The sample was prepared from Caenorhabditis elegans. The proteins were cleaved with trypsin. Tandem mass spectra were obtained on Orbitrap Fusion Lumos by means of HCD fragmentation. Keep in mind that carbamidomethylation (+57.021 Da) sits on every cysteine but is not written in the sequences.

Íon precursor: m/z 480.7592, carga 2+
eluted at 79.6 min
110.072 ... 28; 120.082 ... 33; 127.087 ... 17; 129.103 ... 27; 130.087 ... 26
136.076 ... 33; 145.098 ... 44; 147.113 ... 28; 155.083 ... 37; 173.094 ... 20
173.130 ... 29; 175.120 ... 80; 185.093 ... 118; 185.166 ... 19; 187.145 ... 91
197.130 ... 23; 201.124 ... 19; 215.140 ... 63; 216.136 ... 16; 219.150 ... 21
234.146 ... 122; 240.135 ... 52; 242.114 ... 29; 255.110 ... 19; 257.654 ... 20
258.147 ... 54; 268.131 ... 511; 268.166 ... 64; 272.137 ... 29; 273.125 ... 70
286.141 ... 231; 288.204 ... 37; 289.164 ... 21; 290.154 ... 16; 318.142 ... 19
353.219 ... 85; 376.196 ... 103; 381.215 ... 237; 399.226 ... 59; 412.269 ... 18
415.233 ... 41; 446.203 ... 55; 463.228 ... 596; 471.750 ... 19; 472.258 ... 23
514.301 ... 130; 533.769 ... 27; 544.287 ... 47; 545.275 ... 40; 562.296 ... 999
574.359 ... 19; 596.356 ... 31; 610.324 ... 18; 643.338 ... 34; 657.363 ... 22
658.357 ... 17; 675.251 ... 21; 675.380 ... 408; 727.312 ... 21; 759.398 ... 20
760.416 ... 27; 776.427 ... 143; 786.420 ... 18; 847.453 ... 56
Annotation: y1 = 175.120, y2 = 289.164, y3 = 376.196, y4 = 463.228, y5 = 562.296, y6 = 675.380, y7 = 776.427, b2 = 185.093, b3 = 286.141, b4 = 399.226, y2-NH3 = 272.137, y4-NH3 = 446.203, y5-H2O = 544.287, y5-NH3 = 545.275, y6-NH3 = 658.357, y7-NH3 = 759.398, y8-H2O++ = 415.233, b3-H2O = 268.131, b4-H2O = 381.215, a3 = 258.147, int AT-CO = 145.098, int AT-H2O = 155.083, int AT = 173.094, int TL-CO = 187.145, int TL-H2O = 197.130, int TL = 215.140
Suggested sequence: [Acetyl]-AATLVSSNR
P(correct): 99%
Other contenders: none found
Modified residues: acetylation on the N-terminus
Monoisotopic mass: 959.5036 Da
Mass error: +0.2 ppm
Intensity explained: 76%
Bonds covered: 7 of 8
Source protein: S-formylglutathione hydrolase (CELE_Y48G10A.1, G5EF86)
Location: 2-10
Neutral mass: 959.504 Da
Residues whose order the peaks leave open: A1-A2